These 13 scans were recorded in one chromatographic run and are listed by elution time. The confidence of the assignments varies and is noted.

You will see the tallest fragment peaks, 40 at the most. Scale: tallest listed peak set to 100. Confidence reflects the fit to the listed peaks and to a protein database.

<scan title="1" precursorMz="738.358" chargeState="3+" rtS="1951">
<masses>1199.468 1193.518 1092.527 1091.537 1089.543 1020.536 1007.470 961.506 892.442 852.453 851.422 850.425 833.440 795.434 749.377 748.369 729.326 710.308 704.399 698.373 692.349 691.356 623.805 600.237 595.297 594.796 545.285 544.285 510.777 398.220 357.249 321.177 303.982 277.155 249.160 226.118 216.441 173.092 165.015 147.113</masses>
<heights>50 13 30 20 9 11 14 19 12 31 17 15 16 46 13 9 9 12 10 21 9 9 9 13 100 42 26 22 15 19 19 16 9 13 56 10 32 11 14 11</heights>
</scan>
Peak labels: 147.113 (y1 +K); 698.373 (y7); 795.434 (y8 +P); 398.220 (y8++); 852.453 (y9 +G); 1020.536 (y11 +PA); 510.777 (y11++); 710.308 (b9); 1193.518 (b16); 226.118 (internal AGP)
Call: GEGGPP(+15.99)GAAGPAGGSGPAGPP(+15.99)GPQGVK (30%)
Precursor neutral mass: 2212.052 Da

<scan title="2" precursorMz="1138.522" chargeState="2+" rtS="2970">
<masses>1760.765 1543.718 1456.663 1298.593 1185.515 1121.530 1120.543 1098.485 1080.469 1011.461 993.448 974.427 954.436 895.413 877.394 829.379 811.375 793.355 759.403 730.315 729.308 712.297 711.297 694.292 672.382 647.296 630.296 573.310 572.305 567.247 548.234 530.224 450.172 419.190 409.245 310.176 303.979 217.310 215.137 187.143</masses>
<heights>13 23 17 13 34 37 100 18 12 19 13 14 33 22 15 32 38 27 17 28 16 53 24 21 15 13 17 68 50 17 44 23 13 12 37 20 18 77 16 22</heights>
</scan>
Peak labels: 954.436 (y9); 1011.461 (y10 +G); 1098.485 (y11 +S); 1185.515 (y12 +S); 1298.593 (y13 +L); 1456.663 (y15 +GT); 1543.718 (y16 +S); 215.137 (b2 +TL); 877.394 (b9); 548.234 (y5-H2O); 993.448 (y10-H2O); 1080.469 (y11-H2O); 187.143 (a2)
Call: TLSQSSESGTLSSGPPGHTMEVS (90%)
Monoisotopic mass: 2275.0274 Da
Precursor neutral mass: 2275.029 Da
Peptide ends: one end was not made by the enzyme

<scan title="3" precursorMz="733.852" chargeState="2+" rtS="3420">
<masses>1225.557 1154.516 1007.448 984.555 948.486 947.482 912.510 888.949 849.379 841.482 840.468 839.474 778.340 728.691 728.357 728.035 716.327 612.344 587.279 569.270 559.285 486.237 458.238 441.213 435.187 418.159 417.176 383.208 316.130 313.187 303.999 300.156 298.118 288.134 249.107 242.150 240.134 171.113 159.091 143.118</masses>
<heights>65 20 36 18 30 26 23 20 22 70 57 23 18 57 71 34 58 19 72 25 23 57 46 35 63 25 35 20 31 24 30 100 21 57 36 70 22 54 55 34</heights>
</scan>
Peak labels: 778.340 (y6); 849.379 (y7 +A); 1007.448 (y9 +SA); 1154.516 (y10 +F); 1225.557 (y11 +A); 242.150 (b2 +LQ); 313.187 (b3 +A)
Call: LQAFSAAIENC(+57.02)N(+0.98)K (60%); alternatively LQAFSAAIEN(+0.98)C(+57.02)NK (25%)
Localization is not certain.
Precursor neutral mass: 1465.689 Da

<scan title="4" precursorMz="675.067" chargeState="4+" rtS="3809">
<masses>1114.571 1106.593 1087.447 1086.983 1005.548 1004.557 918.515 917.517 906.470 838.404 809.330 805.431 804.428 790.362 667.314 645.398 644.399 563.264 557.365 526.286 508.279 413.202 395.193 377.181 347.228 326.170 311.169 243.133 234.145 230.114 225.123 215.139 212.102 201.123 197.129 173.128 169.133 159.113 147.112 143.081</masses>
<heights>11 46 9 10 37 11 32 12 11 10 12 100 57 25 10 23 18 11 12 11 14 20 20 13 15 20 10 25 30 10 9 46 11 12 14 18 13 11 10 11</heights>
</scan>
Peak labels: 147.112 (y1 +K); 563.264 (y5); 809.330 (y7 +N(+0.98)M); 1086.983 (y18++); 790.362 (y20+++ +PV); 143.081 (b2 +AA); 230.114 (b3 +S); 212.102 (b3-H2O); 311.169 (b4-H2O)
Call: AASVPVEFQEHHLSEVQN(+0.98)MASEEK (80%)
Precursor neutral mass: 2696.239 Da

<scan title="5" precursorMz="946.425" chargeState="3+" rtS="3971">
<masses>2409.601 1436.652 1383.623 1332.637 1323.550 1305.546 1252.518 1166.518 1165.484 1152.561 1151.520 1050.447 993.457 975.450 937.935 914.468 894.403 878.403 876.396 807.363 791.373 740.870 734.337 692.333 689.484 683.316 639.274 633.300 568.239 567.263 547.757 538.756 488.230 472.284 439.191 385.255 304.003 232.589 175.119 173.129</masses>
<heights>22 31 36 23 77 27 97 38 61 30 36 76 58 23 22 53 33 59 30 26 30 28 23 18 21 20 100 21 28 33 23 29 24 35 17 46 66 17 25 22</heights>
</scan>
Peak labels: no assignments
Call: no confident match
Precursor neutral mass: 2836.253 Da

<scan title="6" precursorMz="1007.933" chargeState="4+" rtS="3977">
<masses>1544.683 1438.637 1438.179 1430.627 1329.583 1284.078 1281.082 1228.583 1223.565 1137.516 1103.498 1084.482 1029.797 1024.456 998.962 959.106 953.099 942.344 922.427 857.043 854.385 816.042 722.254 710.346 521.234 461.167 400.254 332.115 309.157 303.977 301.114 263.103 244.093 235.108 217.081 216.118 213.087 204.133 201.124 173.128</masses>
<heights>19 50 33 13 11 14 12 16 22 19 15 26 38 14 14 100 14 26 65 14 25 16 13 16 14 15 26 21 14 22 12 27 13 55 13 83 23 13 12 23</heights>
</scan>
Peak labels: 710.346 (y6); 922.427 (y8 +PD); 1137.516 (y10 +NT); 263.103 (b2 +DF); 722.254 (b6); 942.344 (b8 +GY); 521.234 (y4-NH3); 461.167 (b4-H2O); 235.108 (a2); 301.114 (internal DQG); 309.157 (internal PPN)
Call: DFSEDQGYPDPPNPC(+57.02)PVGKTDDGC(+57.02)LENTPDTAEFSR selected as M+1 (55%)
Precursor neutral mass: 4027.703 Da (M+1 peak)

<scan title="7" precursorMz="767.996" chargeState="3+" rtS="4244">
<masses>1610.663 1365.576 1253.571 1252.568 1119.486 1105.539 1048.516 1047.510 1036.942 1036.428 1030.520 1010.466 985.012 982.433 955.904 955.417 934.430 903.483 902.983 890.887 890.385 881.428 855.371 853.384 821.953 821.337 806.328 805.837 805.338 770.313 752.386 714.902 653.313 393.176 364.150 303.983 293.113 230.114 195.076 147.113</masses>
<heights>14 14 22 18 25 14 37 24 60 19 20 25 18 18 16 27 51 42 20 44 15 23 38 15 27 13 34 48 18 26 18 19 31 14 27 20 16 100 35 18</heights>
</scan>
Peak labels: 653.313 (y4); 853.384 (y6 +AE); 982.433 (y7 +E); 1119.486 (y8 +H); 1365.576 (y10 +N(+0.98)M); 770.313 (y12++ +SS); 1610.663 (y13 +A); 805.837 (y13++); 855.371 (y14++ +V); 890.887 (y15++ +A); 955.417 (y16++ +E); 1036.942 (y17++ +Y); 230.114 (b2 +TQ); 393.176 (b3 +Y); 293.113 (internal YE); 364.150 (internal YEA)
Call: TQYEAVASSN(+0.98)MHEAEEWYR (95%)
Monoisotopic mass: 2300.9644 Da
Precursor neutral mass: 2300.966 Da

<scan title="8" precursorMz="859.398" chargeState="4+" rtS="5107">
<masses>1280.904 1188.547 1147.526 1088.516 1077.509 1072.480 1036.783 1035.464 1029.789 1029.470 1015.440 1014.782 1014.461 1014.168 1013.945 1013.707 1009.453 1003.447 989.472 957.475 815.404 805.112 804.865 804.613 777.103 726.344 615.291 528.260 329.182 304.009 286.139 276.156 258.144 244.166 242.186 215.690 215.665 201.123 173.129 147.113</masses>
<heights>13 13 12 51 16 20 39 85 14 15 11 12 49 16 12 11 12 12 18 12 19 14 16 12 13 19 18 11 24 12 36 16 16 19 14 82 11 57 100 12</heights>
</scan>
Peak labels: 147.113 (y1 +K); 528.260 (y4 +PM(+15.99)H); 615.291 (y5 +S); 815.404 (y7 +TV); 1077.509 (y9 +FD); 989.472 (y17++); 1035.464 (y27+++); 201.123 (b2 +SI); 329.182 (b3 +Q); 1014.461 (b18++); 957.475 (y17-CH4SO++); 173.129 (a2)
Call: SIQPGSDYYELSDTRESVQEAFDTVSPM(+15.99)HK selected as M+2 (75%); alternatively SIQPGSDYYELSDTRESVQEAFDTVSP(+15.99)MHK selected as M+2 (15%)
Localization is not certain.
Precursor neutral mass: 3433.563 Da (M+2 peak)

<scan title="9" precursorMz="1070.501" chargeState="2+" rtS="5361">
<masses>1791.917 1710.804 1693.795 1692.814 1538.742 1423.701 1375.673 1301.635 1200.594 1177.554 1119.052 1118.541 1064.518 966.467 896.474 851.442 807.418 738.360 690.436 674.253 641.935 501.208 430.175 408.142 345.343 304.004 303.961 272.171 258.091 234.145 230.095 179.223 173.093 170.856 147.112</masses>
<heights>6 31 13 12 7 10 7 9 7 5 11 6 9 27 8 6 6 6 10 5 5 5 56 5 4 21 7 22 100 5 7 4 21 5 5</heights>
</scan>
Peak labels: 173.093 (y2 +PG); 430.175 (y4 +PC(+57.02)); 501.208 (y5 +A); 738.360 (b6); 851.442 (b7 +I); 966.467 (b8 +D); 1177.554 (b10 +PN); 1423.701 (b12 +FV); 1538.742 (b13 +D); 1710.804 (b15 +TA); 1692.814 (b15-H2O); 1693.795 (b15-NH3); 230.095 (internal PC(+57.02)-CO); 258.091 (internal PC(+57.02))
Call: MELLHNIDPNFVDTAPC(+57.02)PG (99%)
Monoisotopic mass: 2138.9765 Da
Precursor neutral mass: 2138.987 Da
Peptide ends: one end was not made by the enzyme

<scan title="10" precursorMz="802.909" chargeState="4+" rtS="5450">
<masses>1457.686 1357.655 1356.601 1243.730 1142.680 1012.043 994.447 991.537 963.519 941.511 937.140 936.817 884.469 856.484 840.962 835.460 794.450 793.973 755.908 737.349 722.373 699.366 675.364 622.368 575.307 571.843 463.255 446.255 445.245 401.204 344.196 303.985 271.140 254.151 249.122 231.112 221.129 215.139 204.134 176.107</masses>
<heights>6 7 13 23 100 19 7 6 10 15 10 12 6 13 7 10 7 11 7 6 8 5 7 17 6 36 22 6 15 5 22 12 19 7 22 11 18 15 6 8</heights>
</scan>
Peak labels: 699.366 (y12++); 755.908 (y13++ +I); 840.962 (y15++ +GL); 884.469 (y16++ +S); 941.511 (y17++ +N); 401.204 (b4); 254.151 (b3-H2O); 737.349 (b8-H2O)
Call: ASLEPGAEPEM(+15.99)VVNSGLISPEGLAIDHFRR selected as M+1 (30%); alternatively ASLEP(+15.99)GAEPEMVVNSGLISPEGLAIDHFRR selected as M+1 (25%); alternatively ASLEPGAEP(+15.99)EMVVNSGLISPEGLAIDHFRR selected as M+1 (5%)
Localization is not certain.
Precursor neutral mass: 3207.607 Da (M+1 peak)

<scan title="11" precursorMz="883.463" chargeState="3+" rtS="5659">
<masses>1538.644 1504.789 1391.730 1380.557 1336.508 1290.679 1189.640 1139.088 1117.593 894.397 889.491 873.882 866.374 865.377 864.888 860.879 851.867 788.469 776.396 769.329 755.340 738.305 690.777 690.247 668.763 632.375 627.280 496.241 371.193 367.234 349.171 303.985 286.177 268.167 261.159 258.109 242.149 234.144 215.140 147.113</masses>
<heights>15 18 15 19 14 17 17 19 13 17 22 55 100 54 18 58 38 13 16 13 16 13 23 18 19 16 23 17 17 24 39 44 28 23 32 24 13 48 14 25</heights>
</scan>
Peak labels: 147.113 (y1 +K); 268.167 (y4++ +QIF); 632.375 (y5 +P); 788.469 (y7 +GV); 258.109 (b2 +QE); 371.193 (b3 +I)
Call: QEIPSAGESHEVPGTLNIGVPQIFK selected as M+1 (70%)
Precursor neutral mass: 2647.367 Da (M+1 peak)

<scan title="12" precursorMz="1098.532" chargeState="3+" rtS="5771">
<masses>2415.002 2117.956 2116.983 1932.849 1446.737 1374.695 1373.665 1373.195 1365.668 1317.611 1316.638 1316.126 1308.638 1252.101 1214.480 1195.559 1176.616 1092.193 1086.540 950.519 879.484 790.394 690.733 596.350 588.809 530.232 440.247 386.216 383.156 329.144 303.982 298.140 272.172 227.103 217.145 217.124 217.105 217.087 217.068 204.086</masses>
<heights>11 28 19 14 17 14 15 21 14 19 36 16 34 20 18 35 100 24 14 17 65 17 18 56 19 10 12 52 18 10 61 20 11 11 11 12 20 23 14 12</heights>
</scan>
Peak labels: 386.216 (y4); 596.350 (y6 +PL); 879.484 (y8 +PW); 440.247 (y8++); 950.519 (y9 +A); 1176.616 (y11 +PE); 588.809 (y11++); 1195.559 (y22++); 1252.101 (y23++ +L); 1308.638 (y24++ +L); 790.394 (b7); 2116.983 (b19); 1092.193 (parent-H2O+++); 227.103 (internal PE); 298.140 (internal PEA)
Call: FAEDTLLLPREDGESEEGQPEAPWPLPGGR selected as M+1 (90%)
Monoisotopic mass: 3291.5684 Da
Precursor neutral mass: 3292.574 Da (M+1 peak)

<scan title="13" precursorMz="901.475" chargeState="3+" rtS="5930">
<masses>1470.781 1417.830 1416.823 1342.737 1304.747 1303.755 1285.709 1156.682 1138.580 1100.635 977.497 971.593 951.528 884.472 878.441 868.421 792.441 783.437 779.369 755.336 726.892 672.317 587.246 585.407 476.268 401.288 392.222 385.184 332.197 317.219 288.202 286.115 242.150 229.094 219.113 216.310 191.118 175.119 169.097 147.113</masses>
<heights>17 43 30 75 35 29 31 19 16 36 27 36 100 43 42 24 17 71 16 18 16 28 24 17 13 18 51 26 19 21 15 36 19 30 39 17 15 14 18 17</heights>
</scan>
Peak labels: 147.113 (y1 +K); 783.437 (y8); 392.222 (y8++); 951.528 (y10 +PA); 476.268 (y10++); 884.472 (b8); 587.246 (internal PWTSD); 672.317 (internal PFC(+57.02)PAV)
Call: VLPFC(+57.02)PAVPWTSDPALPAPPGQAVSK (60%)
Precursor neutral mass: 2701.403 Da

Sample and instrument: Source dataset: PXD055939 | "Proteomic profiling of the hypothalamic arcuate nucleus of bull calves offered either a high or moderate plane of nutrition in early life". The sample was taken from Bos taurus. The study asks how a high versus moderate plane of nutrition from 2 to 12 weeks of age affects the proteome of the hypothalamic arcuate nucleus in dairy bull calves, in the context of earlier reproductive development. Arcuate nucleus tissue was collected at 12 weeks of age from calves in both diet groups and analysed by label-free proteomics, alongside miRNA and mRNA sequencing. The sample: material: hypothalamic arcuate nucleus. Enzymatic digestion was performed using trypsin. Instrument and fragmentation method: Q Exactive HF, HCD.